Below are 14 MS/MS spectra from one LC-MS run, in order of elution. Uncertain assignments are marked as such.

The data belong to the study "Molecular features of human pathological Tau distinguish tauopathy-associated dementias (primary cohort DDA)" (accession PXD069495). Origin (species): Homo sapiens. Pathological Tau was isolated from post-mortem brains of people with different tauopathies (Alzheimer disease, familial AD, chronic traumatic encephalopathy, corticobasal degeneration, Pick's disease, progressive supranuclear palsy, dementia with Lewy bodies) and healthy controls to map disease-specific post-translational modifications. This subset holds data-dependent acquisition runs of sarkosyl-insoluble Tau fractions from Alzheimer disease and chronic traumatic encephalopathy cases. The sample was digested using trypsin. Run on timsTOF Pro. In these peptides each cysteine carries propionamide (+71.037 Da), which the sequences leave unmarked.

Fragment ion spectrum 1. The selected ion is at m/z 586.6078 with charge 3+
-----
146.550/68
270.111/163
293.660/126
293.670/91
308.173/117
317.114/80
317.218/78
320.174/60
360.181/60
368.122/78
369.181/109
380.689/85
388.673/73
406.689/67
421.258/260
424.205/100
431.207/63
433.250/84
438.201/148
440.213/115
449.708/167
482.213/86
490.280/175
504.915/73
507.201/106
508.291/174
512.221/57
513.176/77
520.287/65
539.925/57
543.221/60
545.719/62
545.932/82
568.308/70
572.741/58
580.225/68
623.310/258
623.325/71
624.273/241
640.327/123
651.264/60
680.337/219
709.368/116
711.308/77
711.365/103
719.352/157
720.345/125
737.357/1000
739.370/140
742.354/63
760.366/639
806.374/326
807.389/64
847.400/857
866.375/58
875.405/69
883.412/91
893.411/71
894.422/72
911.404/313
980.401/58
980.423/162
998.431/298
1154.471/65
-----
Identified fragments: y3 (317.218), y6^2 (293.660), y7 (760.366), y7^2 (380.689), y8 (847.400), y8^2 (424.205), b3 (308.173), b4 (421.258), b5 (508.291), b6 (623.310), b7 (680.337), b8 (737.357), b8^2 (369.181), b9 (911.404), b10 (998.431), y6-H2O (568.308), y7-H2O (742.354), b5-H2O (490.280), b8-H2O (719.352), b8-H2O^2 (360.181), b9-H2O (893.411), b10-H2O (980.423), b11-H2O (1154.471), a8 (709.368), a9 (883.412), PGD internal (270.111), PGDVA internal (440.213), b9-H2O 13C (894.422)
Putative peptide: GHIISDGGCSCPGDVAK (almost certain)
Protein: GMP reductase 2 (GMPR2, Q9P2T1); Protein positions: 214-230; Precursor neutral mass: 1756.802 Da; Residues the ladder does not order: G1-I3, P12-D14, V15-K17

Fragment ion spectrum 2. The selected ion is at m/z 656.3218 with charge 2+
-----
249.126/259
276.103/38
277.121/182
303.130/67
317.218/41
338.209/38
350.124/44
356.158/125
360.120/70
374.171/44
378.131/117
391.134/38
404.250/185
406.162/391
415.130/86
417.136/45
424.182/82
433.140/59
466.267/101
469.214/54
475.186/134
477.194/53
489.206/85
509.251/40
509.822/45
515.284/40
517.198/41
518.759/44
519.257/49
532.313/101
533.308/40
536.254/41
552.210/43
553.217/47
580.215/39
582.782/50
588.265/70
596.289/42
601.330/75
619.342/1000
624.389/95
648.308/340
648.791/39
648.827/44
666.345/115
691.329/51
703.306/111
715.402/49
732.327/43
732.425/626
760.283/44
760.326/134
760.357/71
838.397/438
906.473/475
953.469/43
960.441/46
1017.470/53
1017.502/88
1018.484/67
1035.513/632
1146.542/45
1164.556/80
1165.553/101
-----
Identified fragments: y3 (317.218), y4 (404.250), y5 (532.313), y6 (619.342), y7 (732.425), y8 (906.473), y9 (1035.513), y10 (1164.556), y10^2 (582.782), b2 (277.121), b3 (406.162), b4 (580.215), y5-NH3 (515.284), y6-H2O (601.330), y7-NH3 (715.402), y9-H2O (1017.502), y9-NH3 (1018.484), y9-H2O^2 (509.251), y10-H2O (1146.542), a2 (249.126), a4 (552.210), SQS internal (303.130), EEC-H2O internal (415.130), EEC internal (433.140), y10 13C (1165.553)
Putative peptide: FEECISQSAVK (almost certain)
Precursor neutral mass: 1310.629 Da; Residues the ladder does not order: A9-K11

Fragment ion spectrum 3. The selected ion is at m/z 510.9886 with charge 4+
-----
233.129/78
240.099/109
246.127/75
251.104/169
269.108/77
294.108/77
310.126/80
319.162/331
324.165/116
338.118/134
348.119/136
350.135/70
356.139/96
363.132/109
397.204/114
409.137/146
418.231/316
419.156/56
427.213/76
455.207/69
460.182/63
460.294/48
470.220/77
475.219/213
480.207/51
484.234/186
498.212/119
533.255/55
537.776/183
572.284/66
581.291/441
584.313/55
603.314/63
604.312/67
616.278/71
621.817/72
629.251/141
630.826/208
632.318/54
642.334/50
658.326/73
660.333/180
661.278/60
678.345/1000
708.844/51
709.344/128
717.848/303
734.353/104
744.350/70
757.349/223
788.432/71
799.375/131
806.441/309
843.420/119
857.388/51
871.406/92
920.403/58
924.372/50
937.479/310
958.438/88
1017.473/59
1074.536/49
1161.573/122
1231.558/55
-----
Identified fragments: y3 (319.162), y4 (418.231), y5 (581.291), y6 (678.345), y7 (806.441), y8 (937.479), y9 (1074.536), y9^2 (537.776), y10 (1161.573), y11^2 (630.826), y12^2 (717.848), y13^2 (799.375), y13^3 (533.255), y6-H2O (660.333), y7-H2O (788.432), y10-H2O^2 (572.284), y11-H2O^2 (621.817), y12-H2O^2 (708.844), y12-NH3^2 (709.344), b2-H2O (240.099), HM internal (269.108), VSH internal (324.165), YC internal (338.118), ADY internal (350.135), SHM internal (356.139), HMK internal (397.204), VSHM internal (455.207), PYVD internal (475.219), SHMK internal (484.234), CVSH internal (498.212)
Putative peptide: EQADYCVSHMKPYVDGK (almost certain)
Protein: Spectrin alpha chain, non-erythrocytic 1 (SPTAN1, Q13813); Protein positions: 2436-2452; Precursor neutral mass: 2039.925 Da; Residues the ladder does not order: E1-D4, D15-K17

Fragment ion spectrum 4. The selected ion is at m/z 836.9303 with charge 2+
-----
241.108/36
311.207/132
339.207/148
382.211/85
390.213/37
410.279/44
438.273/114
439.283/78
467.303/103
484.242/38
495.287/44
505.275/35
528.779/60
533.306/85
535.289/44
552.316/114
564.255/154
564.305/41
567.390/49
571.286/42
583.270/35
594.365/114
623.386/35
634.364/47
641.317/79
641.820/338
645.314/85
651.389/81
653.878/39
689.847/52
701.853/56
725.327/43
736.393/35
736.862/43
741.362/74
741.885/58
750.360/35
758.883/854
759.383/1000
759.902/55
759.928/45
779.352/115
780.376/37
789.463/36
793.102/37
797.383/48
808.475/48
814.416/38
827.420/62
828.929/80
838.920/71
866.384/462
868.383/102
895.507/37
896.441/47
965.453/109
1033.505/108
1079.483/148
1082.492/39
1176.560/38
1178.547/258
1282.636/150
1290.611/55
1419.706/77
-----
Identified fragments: y3 (390.213), y4 (564.255), y6 (779.352), y7 (866.384), y8 (965.453), y9 (1079.483), y10 (1178.547), y13 (1419.706), y14^2 (758.883), b5 (382.211), b6 (495.287), b7 (594.365), y13-NH3^2 (701.853), y14-NH3^2 (750.360), b9-H2O (789.463), a6 (467.303), PGAI internal (339.207), PGAIV internal (438.273), PGAIVN internal (552.316), y14^2 13C (759.383)
Putative peptide: GVPGAIVNVSSQCSQR (almost certain)
Protein: L-xylulose reductase (DCXR, Q7Z4W1); Protein positions: 126-141; Precursor neutral mass: 1671.846 Da; Residues the ladder does not order: G1-V2, G4-A5, S11-Q12, S14-R16

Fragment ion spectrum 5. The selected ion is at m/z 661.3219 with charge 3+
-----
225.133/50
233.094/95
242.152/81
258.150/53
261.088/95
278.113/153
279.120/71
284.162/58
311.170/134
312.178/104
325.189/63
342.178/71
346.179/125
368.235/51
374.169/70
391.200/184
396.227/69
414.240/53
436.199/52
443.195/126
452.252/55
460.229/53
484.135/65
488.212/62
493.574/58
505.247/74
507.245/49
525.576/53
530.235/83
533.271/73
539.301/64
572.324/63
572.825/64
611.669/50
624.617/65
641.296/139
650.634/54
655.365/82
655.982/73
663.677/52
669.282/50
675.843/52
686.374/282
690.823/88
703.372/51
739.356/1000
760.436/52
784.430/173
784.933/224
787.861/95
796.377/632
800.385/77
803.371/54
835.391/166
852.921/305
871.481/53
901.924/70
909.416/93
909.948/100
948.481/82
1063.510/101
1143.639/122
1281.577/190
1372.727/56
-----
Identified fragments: y6 (835.391), y7 (948.481), y8 (1063.510), y10 (1281.577), y10^2 (641.296), y11^2 (690.823), y12^2 (739.356), y13^2 (796.377), y14^2 (852.921), y15^2 (909.948), b2 (278.113), b3 (391.200), b4 (505.247), y2-H2O (258.150), y13-NH3^2 (787.861), b2-NH3 (261.088), b3-NH3 (374.169), b4-NH3 (488.212), b15-H2O^2 (909.416), PVS internal (284.162), NPV internal (311.170), INP internal (325.189), NIN internal (342.178)
Putative peptide: YNINPVSMDICKQEEK (almost certain)
Protein: Alpha-aminoadipic semialdehyde synthase, mitochondrial (AASS, Q9UDR5); Protein positions: 524-539; Precursor neutral mass: 1980.944 Da; Residues the ladder does not order: S7-M8, C11-K16

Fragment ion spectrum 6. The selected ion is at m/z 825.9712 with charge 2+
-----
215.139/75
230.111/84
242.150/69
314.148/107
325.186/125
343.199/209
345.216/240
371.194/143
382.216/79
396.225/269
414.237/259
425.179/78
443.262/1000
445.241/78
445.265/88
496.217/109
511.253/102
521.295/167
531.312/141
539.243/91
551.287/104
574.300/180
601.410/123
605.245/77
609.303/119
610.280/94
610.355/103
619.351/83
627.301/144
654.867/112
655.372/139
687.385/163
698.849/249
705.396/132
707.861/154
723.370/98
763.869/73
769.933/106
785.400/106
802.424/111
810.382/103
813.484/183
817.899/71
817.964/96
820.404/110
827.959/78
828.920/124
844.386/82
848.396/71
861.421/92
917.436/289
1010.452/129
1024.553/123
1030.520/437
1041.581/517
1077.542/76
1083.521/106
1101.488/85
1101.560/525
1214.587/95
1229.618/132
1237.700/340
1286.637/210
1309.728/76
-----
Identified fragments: y5 (601.410), y7 (813.484), y9 (1041.581), y9^2 (521.295), y11 (1237.700), y11^2 (619.351), y12^2 (654.867), y13^2 (705.396), b2 (242.150), b3 (343.199), b4 (414.237), b6 (610.355), y9-NH3 (1024.553), b3-H2O (325.186), b4-H2O (396.225), y12^2 13C (655.372)
Putative peptide: LQTAPVPMPDLKNVK (highly likely)
Protein: Microtubule-associated protein tau (MAPT, P10636); Protein positions: 560-574; Precursor neutral mass: 1649.928 Da; Residues the ladder does not order: L1-Q2, P5-V6, P7-M8, P9-D10, L11-K15

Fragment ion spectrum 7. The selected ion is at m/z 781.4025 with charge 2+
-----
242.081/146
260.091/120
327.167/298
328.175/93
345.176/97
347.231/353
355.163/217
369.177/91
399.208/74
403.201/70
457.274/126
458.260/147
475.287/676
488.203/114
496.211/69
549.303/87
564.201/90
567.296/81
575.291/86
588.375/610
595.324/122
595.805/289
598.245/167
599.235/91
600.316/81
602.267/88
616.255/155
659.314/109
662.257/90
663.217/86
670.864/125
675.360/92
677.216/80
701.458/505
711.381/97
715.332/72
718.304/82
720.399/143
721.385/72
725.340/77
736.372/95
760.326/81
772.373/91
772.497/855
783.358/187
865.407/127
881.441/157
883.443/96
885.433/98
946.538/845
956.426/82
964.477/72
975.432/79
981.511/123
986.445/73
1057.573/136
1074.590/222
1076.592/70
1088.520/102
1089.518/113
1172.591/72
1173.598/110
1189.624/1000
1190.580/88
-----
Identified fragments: y3 (347.231), y4 (475.287), y5 (588.375), y6 (701.458), y7 (772.497), y8 (946.538), y9 (1074.590), y10 (1189.624), y10^2 (595.324), b3 (260.091), b5 (488.203), b6 (616.255), y4-H2O (457.274), y4-NH3 (458.260), y9-NH3 (1057.573), y10-NH3 (1172.591), b3-H2O (242.081), b4-H2O (355.163), b6-H2O (598.245), b6-NH3 (599.235), b9-H2O (956.426)
Putative peptide: GDSIDQCALIQSIK (almost certain)
Protein: Collagen alpha-3(VI) chain (COL6A3, P12111); Protein positions: 2371-2384; Precursor neutral mass: 1560.790 Da; Residues the ladder does not order: G1-S3, S12-K14

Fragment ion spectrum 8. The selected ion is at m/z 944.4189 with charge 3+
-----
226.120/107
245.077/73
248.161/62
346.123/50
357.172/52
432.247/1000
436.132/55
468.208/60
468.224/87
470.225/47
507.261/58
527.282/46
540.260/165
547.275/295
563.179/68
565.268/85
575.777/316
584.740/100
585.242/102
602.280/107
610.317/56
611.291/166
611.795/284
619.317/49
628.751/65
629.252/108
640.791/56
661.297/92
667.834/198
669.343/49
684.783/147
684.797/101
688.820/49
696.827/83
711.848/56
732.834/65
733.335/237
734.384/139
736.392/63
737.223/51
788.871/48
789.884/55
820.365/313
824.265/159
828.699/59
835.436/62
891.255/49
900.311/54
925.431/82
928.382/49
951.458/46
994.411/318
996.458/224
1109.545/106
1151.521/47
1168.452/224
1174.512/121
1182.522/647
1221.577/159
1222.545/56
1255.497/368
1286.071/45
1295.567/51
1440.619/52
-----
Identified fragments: y2 (248.161), y4 (432.247), y5 (547.275), y7 (733.335), y8 (820.365), y9 (994.411), y10 (1168.452), y10^2 (584.740), y11 (1255.497), y12^2 (684.797), y17^2 (928.382), y23^2 (1182.522), b4 (468.208), b5 (565.268), y25-H2O^2 (1286.071), PQ internal (226.120), DE internal (245.077), TDE internal (346.123), SCC internal (436.132), PQPPS internal (507.261), y10^2 13C (585.242)
Putative peptide: [+42.0106]-AEPQPPSGGLTDEAALSCCSDADPSTK (highly likely)
Protein: Lactoylglutathione lyase (GLO1, Q04760); Protein positions: 2-28; Precursor neutral mass: 2830.235 Da; Residues the ladder does not order: A1-Q4, P6-L10, T11-A15, D21-A22, P24-S25, T26-K27

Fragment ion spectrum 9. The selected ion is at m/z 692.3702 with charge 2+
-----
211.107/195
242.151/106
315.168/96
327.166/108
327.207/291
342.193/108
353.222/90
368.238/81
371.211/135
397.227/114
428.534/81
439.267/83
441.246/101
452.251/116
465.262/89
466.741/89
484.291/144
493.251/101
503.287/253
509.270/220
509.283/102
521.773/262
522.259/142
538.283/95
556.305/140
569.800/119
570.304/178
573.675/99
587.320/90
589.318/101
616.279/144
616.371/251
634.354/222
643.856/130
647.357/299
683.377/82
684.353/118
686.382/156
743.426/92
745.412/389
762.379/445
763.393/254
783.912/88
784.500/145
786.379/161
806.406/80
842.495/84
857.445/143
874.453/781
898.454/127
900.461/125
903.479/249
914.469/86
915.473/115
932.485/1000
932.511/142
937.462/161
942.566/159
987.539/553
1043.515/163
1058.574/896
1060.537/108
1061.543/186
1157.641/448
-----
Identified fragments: y3 (371.211), y4 (484.291), y5 (647.357), y6 (762.379), y8 (932.485), y8^2 (466.741), y9 (1060.537), y10^2 (587.320), b2 (211.107), b4 (452.251), b5 (509.270), b8 (900.461), y7-H2O (857.445), y8-H2O (914.469), y8-NH3 (915.473), y9-NH3 (1043.515), y9-H2O^2 (521.773), y9-NH3^2 (522.259)
Putative peptide: [-17.0265]-QVLQGLDYLHSK (almost certain)
Protein: SRSF protein kinase 2 (SRPK2, P78362); Protein positions: 196-207; Precursor neutral mass: 1382.726 Da; Residues the ladder does not order: Q1-V2, H10-K12
Likely co-fragmented peptide: VQVALEELQDLK, charge 2, m/z 692.89; its peaks: y4 (503.287), y5 (616.371), y6 (745.412), y7 (874.453), y8 (987.539), y9 (1058.574), y10 (1157.641)

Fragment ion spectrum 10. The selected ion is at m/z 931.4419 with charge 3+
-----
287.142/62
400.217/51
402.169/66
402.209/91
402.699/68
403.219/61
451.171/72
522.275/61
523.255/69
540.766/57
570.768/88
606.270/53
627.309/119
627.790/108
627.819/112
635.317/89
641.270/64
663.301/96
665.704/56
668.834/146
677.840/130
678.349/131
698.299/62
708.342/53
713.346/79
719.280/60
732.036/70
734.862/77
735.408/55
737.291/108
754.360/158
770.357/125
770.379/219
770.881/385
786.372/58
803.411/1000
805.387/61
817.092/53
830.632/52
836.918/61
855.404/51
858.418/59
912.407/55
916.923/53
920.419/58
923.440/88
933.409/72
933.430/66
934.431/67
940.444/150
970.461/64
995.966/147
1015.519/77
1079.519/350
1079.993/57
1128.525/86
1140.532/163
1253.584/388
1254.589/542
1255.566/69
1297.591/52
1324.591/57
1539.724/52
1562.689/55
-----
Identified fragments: y8 (923.440), y9 (1079.519), y11 (1253.584), y11^2 (627.309), b16 (1539.724), b16^2 (770.379), y4-H2O (402.209), b17-NH3^2 (805.387), b16^2 13C (770.881), y11 13C (1254.589)
Putative peptide: QPGSSTSSSSHLAKPSSSRLCDTSSAR (about even)
Precursor neutral mass: 2791.304 Da

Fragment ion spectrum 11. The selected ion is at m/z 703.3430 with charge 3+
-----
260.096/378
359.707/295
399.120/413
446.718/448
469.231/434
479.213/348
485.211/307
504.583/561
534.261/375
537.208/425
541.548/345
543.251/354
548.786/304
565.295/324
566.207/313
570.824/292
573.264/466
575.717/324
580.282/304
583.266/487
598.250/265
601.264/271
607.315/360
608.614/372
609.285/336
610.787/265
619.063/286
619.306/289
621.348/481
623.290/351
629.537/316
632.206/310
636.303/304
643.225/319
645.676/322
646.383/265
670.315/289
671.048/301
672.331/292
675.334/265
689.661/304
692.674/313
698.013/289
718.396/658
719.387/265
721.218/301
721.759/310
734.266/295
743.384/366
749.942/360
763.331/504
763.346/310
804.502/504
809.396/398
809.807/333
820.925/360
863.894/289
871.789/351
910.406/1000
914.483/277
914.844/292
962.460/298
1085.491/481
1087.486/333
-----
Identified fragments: y6 (763.346), y7 (910.406), b5 (580.282), b9 (1085.491), b9^2 (543.251)
Putative peptide: THNLNVEYNIFEGVECR (highly likely)
Protein: Dihydropyrimidinase-related protein 4 (DPYSL4, O14531); Protein positions: 424-440; Precursor neutral mass: 2107.007 Da; Residues the ladder does not order: T1-N5, V6-N9, E12-R17

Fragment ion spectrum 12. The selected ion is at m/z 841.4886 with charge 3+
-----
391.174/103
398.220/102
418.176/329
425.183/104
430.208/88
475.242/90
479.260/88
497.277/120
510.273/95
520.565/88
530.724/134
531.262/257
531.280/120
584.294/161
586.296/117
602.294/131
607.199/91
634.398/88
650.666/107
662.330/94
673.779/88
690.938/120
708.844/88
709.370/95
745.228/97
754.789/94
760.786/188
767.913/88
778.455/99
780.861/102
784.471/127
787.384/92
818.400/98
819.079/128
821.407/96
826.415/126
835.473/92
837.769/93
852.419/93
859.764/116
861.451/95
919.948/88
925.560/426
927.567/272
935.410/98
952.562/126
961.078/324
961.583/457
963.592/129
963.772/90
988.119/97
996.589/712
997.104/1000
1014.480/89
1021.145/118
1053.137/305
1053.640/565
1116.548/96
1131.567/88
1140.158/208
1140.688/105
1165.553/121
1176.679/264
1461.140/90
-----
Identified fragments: y18^2 (925.560), y19^2 (961.078), y20^2 (996.589), y21^2 (1053.137), y22^2 (1140.158), b4 (418.176), b5 (531.262), b6 (602.294), y19-NH3^2 (952.562), b6-H2O (584.294), b16-H2O^2 (767.913), precursor-H2O^3 (835.473), AACL internal (430.208), y19^2 13C (961.583), y21^2 13C (1053.640)
Putative peptide: TAACLAAGNTVVIKPAQVTPLTALK (about even)
Precursor neutral mass: 2521.444 Da

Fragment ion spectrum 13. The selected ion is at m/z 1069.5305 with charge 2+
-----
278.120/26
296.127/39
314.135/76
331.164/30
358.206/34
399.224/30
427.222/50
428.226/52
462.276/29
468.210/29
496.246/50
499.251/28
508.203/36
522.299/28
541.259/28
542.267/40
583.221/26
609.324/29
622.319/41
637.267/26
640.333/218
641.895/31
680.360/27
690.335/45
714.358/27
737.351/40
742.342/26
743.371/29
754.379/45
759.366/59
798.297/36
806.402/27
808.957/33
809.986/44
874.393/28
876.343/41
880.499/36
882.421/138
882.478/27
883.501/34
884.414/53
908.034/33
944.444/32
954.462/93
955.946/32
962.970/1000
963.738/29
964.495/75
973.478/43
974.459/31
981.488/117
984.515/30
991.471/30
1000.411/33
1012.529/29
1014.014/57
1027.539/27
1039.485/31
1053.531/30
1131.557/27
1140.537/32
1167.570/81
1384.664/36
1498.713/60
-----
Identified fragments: y4 (496.246), y5 (609.324), y6 (680.360), y8 (882.421), y9 (981.488), y13 (1384.664), y14 (1498.713), y15^2 (806.402), y18^2 (962.970), b6 (640.333), b7 (754.379), b6-H2O (622.319), b7-NH3 (737.351), b8-NH3 (884.414), b9-H2O (954.462), b11-NH3 (1140.537), PTD internal (314.135), PTDIN internal (541.259)
Putative peptide: NVPTDINFANAVSDALDSFK (highly likely)
Protein: Glycerophosphocholine cholinephosphodiesterase ENPP6 (ENPP6, Q6UWR7); Protein positions: 159-178; Precursor neutral mass: 2137.046 Da; Residues the ladder does not order: N1-V2, P3-D5, F8-A11, S13-D14, D17-K20

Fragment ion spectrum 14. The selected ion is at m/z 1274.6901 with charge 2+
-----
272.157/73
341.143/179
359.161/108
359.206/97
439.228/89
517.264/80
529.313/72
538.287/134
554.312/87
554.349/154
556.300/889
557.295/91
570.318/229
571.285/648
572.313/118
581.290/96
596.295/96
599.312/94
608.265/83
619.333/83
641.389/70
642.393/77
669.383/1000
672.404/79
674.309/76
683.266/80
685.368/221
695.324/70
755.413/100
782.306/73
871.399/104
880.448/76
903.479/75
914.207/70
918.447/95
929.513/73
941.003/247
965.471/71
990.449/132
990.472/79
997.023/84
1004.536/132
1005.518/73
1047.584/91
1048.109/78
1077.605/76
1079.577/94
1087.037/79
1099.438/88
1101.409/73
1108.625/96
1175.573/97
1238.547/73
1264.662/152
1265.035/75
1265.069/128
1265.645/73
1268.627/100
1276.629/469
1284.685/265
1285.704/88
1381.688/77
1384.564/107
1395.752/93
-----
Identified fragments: y3 (359.206), y5 (571.285), y7 (755.413), y12 (1284.685), y18^2 (997.023), b5 (556.300), b6 (669.383), b11 (1264.662), y13-NH3 (1395.752), b5-H2O (538.287), b9-H2O (1005.518), a6 (641.389)
Putative peptide: VDIEVLPQELQPALTFALPDPSR (highly likely)
Protein: MAP kinase-activating death domain protein (MADD, Q8WXG6); Protein positions: 267-289; Precursor neutral mass: 2547.366 Da; Residues the ladder does not order: V1-V5, P7-Q11, P12-F16, A17-L18, P19-D20, P21-R23